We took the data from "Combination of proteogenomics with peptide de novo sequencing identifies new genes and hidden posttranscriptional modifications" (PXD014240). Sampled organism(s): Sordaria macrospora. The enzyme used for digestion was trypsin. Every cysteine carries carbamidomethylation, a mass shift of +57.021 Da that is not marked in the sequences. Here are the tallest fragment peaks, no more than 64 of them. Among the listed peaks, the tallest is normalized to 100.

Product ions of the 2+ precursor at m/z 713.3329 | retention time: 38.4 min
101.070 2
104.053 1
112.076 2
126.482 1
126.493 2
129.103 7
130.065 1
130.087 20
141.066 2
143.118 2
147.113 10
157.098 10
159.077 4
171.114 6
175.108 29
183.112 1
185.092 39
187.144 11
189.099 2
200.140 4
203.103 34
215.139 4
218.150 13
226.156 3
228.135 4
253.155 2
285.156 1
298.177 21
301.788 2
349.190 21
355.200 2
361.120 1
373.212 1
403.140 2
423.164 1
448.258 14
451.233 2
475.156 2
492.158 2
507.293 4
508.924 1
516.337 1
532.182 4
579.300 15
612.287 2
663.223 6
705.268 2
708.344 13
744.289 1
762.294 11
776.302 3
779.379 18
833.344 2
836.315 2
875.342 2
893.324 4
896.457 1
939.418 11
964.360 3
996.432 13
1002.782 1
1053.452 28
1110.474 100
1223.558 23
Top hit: TTLGGGCAEMVMAK [0.99]
Modifications: only the fixed ones | Theoretical neutral mass: 1424.6462 Da | Precursor mass error: +3.5 ppm | Intensity explained: 84% | Backbone bonds with an ion: 12 of 13
Explained peaks: y1 = 147.113 | y2 = 218.150 | y3 = 349.190 | y4 = 448.258 | y5 = 579.300 | y6 = 708.344 | y7 = 779.379 | y8 = 939.418 | y9 = 996.432 | y10 = 1053.452 | y11 = 1110.474 | y12 = 1223.558 | y12++ = 612.287 | b2 = 203.103 | b4 = 373.212 | y1-H2O = 129.103 | y1-NH3 = 130.087 | y2-H2O = 200.140 | b2-H2O = 185.092 | b3-H2O = 298.177 | b4-H2O = 355.200 | a2 = 175.108 | LG-CO internal = 143.118 | LG internal = 171.114 | TL-CO internal = 187.144 | TL internal = 215.139 | LGG internal = 228.135 | LGGG internal = 285.156 | CAE internal = 361.120 | CAEM internal = 492.158 | immonium M = 104.053